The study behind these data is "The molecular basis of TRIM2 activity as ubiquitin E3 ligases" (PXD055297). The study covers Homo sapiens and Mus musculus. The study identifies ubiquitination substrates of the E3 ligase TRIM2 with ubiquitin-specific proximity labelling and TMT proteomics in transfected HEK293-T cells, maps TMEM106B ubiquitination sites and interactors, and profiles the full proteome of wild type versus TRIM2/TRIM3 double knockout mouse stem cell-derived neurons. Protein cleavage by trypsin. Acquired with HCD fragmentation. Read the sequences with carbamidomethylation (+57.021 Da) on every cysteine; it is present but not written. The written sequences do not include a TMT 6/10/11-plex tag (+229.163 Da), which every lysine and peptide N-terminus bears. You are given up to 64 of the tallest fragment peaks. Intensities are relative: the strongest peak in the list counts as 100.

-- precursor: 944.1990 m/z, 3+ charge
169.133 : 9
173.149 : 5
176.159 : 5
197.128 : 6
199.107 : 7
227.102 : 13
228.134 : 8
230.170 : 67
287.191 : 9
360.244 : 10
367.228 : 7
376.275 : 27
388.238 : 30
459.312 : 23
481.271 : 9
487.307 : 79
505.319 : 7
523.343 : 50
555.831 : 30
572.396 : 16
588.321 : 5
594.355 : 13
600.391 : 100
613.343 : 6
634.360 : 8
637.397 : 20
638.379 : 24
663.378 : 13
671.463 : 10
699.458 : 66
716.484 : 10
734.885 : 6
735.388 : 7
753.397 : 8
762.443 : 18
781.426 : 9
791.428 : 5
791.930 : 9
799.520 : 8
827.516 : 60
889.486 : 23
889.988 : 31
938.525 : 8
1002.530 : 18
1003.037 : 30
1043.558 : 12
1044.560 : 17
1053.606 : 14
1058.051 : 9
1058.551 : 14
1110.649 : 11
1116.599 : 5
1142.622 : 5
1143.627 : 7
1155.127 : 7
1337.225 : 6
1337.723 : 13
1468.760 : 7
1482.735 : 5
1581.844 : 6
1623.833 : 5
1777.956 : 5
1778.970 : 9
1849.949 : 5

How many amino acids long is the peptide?
Number of residues: 19.

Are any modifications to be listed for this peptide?
No, nothing to report.

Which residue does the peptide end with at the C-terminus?
K, lysine.

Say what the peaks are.
169.133 PV-CO internal, 197.128 PV internal, 199.107 PE-CO internal, 227.102 PE internal, 228.134 VQ internal, 230.170 tag ion, 287.191 b1, 360.244 a2, 376.275 y1, 388.238 b2, 459.312 a3, 487.307 b3, 523.343 y2, 555.831 y5(2+), 572.396 a4, 588.321 DKD internal, 600.391 b4, 613.343 y6(2+), 671.463 a5, 699.458 b5, 734.885 y8(2+), 735.388 y4-H2O, 753.397 y4, 791.428 y9(2+), 791.930 y9(2+) iso1, 799.520 a6, 827.516 b6, 889.486 y11(2+), 889.988 y11(2+) iso1, 938.525 p-NH3(3+), 1002.530 y13(2+), 1003.037 y13(2+) iso1, 1053.606 b8, 1058.051 y14-NH3(2+), 1058.551 y14-NH3(2+) iso1, 1110.649 y5, 1468.760 y8, 1581.844 y9, 1777.956 y11, 1778.970 y11 iso1

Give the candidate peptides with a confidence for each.
GTVIVQPEPVLNEDKDDFK (confident)

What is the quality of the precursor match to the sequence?
The theoretical m/z is 944.1984, which gives an error of +0.7 ppm.

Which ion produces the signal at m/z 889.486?
The ion observed at m/z 889.486 is y11(2+). It represents the last 11 residues (PVLNEDKDDFK), charge 2+.